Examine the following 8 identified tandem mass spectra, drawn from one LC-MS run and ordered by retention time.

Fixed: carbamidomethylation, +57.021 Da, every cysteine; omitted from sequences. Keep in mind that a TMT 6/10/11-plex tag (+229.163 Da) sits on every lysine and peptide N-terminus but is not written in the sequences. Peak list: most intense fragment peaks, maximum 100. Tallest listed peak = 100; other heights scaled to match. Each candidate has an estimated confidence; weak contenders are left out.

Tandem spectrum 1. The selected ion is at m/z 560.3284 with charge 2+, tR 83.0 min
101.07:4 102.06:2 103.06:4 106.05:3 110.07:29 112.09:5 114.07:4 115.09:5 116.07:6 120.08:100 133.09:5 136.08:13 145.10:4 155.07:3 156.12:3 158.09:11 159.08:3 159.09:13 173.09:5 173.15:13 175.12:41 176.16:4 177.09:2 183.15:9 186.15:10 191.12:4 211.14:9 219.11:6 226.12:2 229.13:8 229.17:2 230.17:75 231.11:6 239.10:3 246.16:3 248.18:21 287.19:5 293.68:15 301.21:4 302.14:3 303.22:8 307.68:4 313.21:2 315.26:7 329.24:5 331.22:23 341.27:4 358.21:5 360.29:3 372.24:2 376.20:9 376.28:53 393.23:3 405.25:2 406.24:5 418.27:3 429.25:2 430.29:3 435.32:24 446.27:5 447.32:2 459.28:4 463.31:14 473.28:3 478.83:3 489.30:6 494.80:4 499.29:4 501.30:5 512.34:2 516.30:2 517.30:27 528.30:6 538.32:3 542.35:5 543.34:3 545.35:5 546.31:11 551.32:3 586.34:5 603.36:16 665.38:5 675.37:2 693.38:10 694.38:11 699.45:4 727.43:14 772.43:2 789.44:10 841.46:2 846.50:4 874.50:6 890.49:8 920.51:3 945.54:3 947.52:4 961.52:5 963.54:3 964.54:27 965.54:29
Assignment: TWPIFAR - 0.90
Annotation: 112.09 is immonium R-NH3, 120.08 is immonium F, 158.09 is y1-NH3, 159.09 is immonium W, 175.12 is y1, 229.13 is y2-NH3, 230.17 is tag ion, 246.16 is y2, 303.22 is a1, 331.22 is b1, 358.21 is internal PIF, 393.23 is y3, 489.30 is a2, 499.29 is b2-H2O, 517.30 is b2, 551.32 is prec-H2O 2+, 586.34 is y5-NH3, 603.36 is y5, 727.43 is b4, 789.44 is y6, 874.50 is b5, 945.54 is b6

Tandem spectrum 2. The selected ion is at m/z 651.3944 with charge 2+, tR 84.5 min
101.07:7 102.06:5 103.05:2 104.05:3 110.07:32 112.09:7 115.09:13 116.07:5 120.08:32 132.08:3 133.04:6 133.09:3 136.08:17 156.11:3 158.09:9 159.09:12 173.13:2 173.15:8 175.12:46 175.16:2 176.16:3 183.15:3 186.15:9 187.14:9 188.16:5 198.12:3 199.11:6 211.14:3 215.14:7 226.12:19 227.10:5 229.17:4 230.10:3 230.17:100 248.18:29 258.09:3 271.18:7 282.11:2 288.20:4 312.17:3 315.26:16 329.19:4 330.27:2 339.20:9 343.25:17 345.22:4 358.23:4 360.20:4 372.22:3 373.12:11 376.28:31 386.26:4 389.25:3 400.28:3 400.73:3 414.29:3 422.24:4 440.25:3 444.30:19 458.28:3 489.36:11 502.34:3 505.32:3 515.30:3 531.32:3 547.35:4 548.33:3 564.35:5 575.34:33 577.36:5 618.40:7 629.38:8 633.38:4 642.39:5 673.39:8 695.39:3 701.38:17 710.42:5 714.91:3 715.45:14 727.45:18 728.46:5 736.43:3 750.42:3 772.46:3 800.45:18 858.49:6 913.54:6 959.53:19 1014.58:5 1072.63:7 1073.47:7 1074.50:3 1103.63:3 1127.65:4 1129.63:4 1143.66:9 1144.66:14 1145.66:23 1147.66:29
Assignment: LTMPQLTLR - 0.99
Annotation: 101.07 is immonium Q, 104.05 is immonium M, 112.09 is immonium R-NH3, 158.09 is y1-NH3, 175.12 is y1, 230.17 is tag ion, 271.18 is y2-NH3, 288.20 is y2, 315.26 is a1, 339.20 is internal PQL, 343.25 is b1, 372.22 is y3-NH3, 389.25 is y3, 440.25 is internal PQLT, 444.30 is b2, 502.34 is y4, 547.35 is a3, 575.34 is b3, 642.39 is prec-H2O 2+, 710.42 is y6-NH3, 727.45 is y6, 772.46 is a5, 800.45 is b5, 858.49 is y7, 913.54 is b6, 959.53 is y8, 1014.58 is b7

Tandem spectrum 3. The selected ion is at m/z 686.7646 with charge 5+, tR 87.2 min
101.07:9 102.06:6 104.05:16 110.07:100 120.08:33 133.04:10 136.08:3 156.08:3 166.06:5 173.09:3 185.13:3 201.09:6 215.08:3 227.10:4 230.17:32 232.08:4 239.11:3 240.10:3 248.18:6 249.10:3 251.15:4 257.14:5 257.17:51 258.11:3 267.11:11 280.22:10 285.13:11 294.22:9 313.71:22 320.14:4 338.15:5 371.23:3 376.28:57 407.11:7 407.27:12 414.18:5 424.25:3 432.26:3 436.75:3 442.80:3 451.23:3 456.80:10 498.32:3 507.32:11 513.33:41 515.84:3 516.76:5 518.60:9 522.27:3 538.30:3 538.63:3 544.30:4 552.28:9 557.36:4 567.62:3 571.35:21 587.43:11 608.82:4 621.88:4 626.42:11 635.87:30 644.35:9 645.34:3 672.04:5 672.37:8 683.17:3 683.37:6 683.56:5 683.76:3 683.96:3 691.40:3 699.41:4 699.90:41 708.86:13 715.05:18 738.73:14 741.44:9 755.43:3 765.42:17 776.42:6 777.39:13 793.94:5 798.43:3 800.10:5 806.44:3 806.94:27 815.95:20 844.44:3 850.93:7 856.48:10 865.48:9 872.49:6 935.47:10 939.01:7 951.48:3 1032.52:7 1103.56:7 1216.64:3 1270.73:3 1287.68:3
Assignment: KPEVTQEQMTVFHEALACMDLHK - 0.99
Annotation: 101.07 is immonium Q, 102.06 is immonium E, 104.05 is immonium M, 110.07 is immonium H, 120.08 is immonium F, 133.04 is immonium C(cam), 173.09 is internal EA-CO, 185.13 is internal AL, 201.09 is internal EA, 227.10 is internal PE, 230.17 is tag ion, 232.08 is internal AC, 239.11 is internal HE-CO, 240.10 is internal QE-H2O, 249.10 is internal HE-H2O, 251.15 is internal LH, 257.14 is internal FH-CO, 257.17 is y2 2+, 258.11 is internal QE, 267.11 is internal HE, 285.13 is internal FH, 294.22 is b1 2+, 313.71 is y3 2+, 320.14 is internal HEA-H2O, 338.15 is internal HEA, 371.23 is y4 2+, 376.28 is y1, 407.11 is internal CMD, 407.27 is b3 2+, 414.18 is internal FHE, 436.75 is y5 2+, 451.23 is internal HEAL, 456.80 is b4 2+, 498.32 is b5-H2O 2+, 507.32 is b5 2+, 513.33 is y2, 516.76 is y6 2+, 518.60 is y11 3+, 552.28 is y7 2+, 567.62 is y12 3+, 571.35 is b6 2+, 587.43 is b1, 608.82 is y8 2+, 626.42 is y3, 635.87 is b7 2+, 672.04 is b13 3+, 672.37 is b13 3+ iso1, 683.17 is prec-H2O 5+, 683.37 is prec-H2O 5+ iso1, 691.40 is b8-NH3 2+, 699.90 is b8 2+, 708.86 is y10 2+, 715.05 is b14 3+, 738.73 is b15 3+, 741.44 is y4, 765.42 is b9 2+, 776.42 is b16 3+, 777.39 is y11 2+, 800.10 is b17 3+, 806.94 is b10-H2O 2+, 815.95 is b10 2+, 850.93 is y12 2+, 856.48 is b11-H2O 2+, 865.48 is b11 2+, 872.49 is y5, 935.47 is b20 3+, 939.01 is b12 2+, 1032.52 is y6, 1103.56 is y7, 1216.64 is y8, 1270.73 is b7, 1287.68 is y9

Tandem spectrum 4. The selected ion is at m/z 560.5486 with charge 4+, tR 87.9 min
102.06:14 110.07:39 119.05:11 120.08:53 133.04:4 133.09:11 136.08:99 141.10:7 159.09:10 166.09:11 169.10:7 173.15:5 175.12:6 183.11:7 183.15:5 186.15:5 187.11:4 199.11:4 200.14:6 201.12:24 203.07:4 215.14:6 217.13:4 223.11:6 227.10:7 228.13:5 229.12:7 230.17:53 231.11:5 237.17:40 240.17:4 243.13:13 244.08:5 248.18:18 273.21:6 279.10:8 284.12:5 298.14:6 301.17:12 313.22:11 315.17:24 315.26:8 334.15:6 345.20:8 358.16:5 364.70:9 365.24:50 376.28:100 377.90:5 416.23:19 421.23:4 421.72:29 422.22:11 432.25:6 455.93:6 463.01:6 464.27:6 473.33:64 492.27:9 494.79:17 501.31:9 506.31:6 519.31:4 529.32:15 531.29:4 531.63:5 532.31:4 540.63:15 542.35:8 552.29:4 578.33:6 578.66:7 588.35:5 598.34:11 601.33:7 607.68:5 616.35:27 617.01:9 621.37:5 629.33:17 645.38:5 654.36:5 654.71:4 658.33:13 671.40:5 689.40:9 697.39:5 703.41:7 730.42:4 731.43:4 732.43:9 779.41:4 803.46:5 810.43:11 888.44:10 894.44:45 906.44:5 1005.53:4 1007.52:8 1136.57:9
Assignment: ADLSYDIEVSDLESPK - 0.99
Annotation: 102.06 is immonium E, 136.08 is immonium Y, 230.17 is tag ion, 237.17 is y2 2+, 273.21 is a1, 358.16 is internal DIE, 376.28 is y1, 416.23 is b2, 473.33 is y2, 529.32 is b3, 542.35 is y3-H2O, 588.35 is a4, 598.34 is b4-H2O, 616.35 is b4, 671.40 is y4-H2O, 689.40 is y4, 779.41 is b5, 894.44 is b6, 1007.52 is b7, 1136.57 is b8

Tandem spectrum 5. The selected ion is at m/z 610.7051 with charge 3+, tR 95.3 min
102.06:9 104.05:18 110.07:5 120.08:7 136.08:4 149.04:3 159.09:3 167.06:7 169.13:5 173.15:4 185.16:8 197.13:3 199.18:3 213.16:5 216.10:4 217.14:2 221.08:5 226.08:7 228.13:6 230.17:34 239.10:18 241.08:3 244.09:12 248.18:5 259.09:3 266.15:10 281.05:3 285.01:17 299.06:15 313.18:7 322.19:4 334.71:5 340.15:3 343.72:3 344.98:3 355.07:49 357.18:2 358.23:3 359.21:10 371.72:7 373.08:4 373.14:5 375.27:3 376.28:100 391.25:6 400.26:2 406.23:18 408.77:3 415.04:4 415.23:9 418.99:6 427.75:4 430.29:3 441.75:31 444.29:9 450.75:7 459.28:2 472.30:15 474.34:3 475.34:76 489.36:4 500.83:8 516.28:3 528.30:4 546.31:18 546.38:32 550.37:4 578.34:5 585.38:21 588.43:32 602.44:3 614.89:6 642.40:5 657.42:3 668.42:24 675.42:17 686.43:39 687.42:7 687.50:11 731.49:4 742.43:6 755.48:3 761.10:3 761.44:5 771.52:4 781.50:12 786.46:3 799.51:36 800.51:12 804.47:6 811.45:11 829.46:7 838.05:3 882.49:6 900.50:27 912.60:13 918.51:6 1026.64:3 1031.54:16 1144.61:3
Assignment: EILTLLNEEAVK - 0.99
Annotation: 102.06 is immonium E, 216.10 is internal NE-CO, 226.08 is internal NE-H2O, 228.13 is internal LN, 230.17 is tag ion, 241.08 is internal EE-H2O, 244.09 is internal NE, 259.09 is internal EE, 357.18 is internal LNE, 359.21 is b1, 373.14 is internal NEE, 376.28 is y1, 450.75 is y6-H2O 2+, 472.30 is b2, 475.34 is y2, 546.38 is y3, 585.38 is b3, 657.42 is y4-H2O, 668.42 is b4-H2O, 675.42 is y4, 686.43 is b4, 771.52 is a5, 781.50 is b5-H2O, 786.46 is y5-H2O, 799.51 is b5, 804.47 is y5, 900.50 is y6-H2O, 912.60 is b6, 918.51 is y6, 1026.64 is b7
Probable co-eluting peptide: QTSPVSAMLVLVK, 3+, precursor 611.04. Ions: 459.28 is b2, 546.31 is b3, 588.43 is y3, 687.50 is y4, 742.43 is b5, 829.46 is b6, 1031.54 is b8

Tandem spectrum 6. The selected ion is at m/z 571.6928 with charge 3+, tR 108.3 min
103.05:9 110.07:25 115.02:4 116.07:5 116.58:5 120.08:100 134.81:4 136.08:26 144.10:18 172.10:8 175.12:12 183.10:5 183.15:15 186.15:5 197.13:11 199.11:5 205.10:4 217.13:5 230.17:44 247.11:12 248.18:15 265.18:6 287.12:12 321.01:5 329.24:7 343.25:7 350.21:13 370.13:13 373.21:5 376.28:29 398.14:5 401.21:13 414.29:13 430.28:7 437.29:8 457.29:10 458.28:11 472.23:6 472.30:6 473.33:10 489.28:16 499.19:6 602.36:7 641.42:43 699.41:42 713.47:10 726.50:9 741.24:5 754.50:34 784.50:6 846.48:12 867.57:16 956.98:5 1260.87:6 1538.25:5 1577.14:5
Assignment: IALGGLLFPISNLR - 0.99
Annotation: 120.08 is immonium F, 175.12 is y1, 230.17 is tag ion, 343.25 is b1, 350.21 is y6 2+, 414.29 is b2, 489.28 is y4, 602.36 is y5, 641.42 is b5, 699.41 is y6, 726.50 is a6, 754.50 is b6, 846.48 is y7

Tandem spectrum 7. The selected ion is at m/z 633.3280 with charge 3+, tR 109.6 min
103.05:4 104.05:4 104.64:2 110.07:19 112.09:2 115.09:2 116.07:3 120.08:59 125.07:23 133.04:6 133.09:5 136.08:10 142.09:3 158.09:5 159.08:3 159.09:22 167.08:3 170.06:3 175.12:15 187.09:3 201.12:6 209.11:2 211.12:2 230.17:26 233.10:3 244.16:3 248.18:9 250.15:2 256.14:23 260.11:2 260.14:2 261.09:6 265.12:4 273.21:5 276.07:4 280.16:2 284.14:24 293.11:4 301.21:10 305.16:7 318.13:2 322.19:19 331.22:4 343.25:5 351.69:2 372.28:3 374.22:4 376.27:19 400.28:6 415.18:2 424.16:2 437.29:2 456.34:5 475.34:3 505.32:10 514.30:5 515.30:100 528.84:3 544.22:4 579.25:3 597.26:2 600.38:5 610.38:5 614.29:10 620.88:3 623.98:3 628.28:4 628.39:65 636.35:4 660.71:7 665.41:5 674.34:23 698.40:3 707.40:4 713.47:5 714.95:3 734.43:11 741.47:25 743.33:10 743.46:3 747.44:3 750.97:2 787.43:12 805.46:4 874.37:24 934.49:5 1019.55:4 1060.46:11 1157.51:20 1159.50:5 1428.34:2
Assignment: AVDLIPWMEYEFR - 0.99
Annotation: 104.05 is immonium M, 112.09 is immonium R-NH3, 120.08 is immonium F, 136.08 is immonium Y, 158.09 is y1-NH3, 159.09 is immonium W, 175.12 is y1, 230.17 is tag ion, 233.10 is internal ME-CO, 256.14 is internal PW-CO, 261.09 is internal ME, 265.12 is internal EY-CO, 273.21 is a1, 284.14 is internal PW, 293.11 is internal EY, 301.21 is b1, 305.16 is y2-NH3, 318.13 is internal WM, 322.19 is y2, 372.28 is a2, 400.28 is b2, 415.18 is internal PWM, 424.16 is internal MEY, 515.30 is b3, 544.22 is internal PWME, 579.25 is y8 2+, 597.26 is y4-NH3, 610.38 is b4-H2O, 614.29 is y4, 628.39 is b4, 713.47 is a5, 741.47 is b5, 743.33 is y5, 874.37 is y6, 1060.46 is y7, 1157.51 is y8

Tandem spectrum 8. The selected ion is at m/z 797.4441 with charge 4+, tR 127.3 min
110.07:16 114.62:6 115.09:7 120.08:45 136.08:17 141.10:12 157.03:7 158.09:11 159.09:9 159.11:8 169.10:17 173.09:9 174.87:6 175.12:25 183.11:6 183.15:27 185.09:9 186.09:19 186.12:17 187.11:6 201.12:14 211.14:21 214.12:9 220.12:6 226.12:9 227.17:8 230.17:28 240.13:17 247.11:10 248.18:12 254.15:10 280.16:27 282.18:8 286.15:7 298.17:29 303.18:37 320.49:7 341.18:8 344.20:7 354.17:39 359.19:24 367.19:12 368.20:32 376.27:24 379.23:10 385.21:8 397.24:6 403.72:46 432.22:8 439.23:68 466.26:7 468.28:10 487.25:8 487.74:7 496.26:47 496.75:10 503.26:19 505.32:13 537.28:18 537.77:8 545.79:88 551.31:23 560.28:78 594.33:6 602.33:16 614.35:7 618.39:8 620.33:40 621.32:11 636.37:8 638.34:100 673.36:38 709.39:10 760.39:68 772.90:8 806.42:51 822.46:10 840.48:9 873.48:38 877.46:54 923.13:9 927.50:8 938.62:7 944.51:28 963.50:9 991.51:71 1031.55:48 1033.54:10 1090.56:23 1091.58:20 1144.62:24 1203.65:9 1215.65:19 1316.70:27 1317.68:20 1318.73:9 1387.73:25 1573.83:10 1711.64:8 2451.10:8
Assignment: SSFSPAANVLLSPLSVATALSALSLGAEQR - 0.99
Annotation: 120.08 is immonium F, 141.10 is internal PA-CO, 158.09 is y1-NH3, 159.11 is internal SV-CO, 169.10 is internal PA, 173.09 is internal AT, 175.12 is y1, 183.11 is internal LS-H2O, 183.15 is internal PL-CO, 185.09 is internal SP, 186.09 is internal AN, 186.12 is internal NV-CO, 187.11 is internal SV, 201.12 is internal LS, 211.14 is internal PL, 214.12 is internal NV, 227.17 is internal LL, 230.17 is tag ion, 240.13 is internal PAA, 280.16 is internal LSP-H2O, 286.15 is y2-NH3, 298.17 is internal LSP, 303.18 is y2, 354.17 is internal PAAN, 359.19 is internal SVAT, 385.21 is internal SPLS, 397.24 is internal PLSV, 432.22 is y3, 468.28 is internal PLSVA, 503.26 is y4, 551.31 is b3, 560.28 is y5, 620.33 is b4-H2O, 638.34 is b4, 673.36 is y6, 760.39 is y7, 806.42 is b6, 873.48 is y8, 877.46 is b7, 927.50 is y9-NH3, 944.51 is y9, 991.51 is b8, 1031.55 is y10, 1090.56 is b9, 1144.62 is y11, 1203.65 is b10, 1215.65 is y12, 1316.70 is y13, 1318.73 is y27 2+, 1387.73 is y14, 1573.83 is y16

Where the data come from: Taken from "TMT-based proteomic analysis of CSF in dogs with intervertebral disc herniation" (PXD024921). Species of origin: Canis lupus familiaris. CSF proteins (35 µg) reduced, alkylated, acetone-precipitated, trypsin-digested, TMT 10-plex labelled with pooled internal standard (131); nano-LC on 50 cm PepMap C18, 120 min gradient, Q Exactive Plus positive DDA Top8. Conditions of this sample: material: cerebrospinal fluid; multiplexed groups: intervertebral disc herniation and healthy control, with pooled internal standard. The proteins had been digested by trypsin. Analysis was carried out on Q Exactive Plus.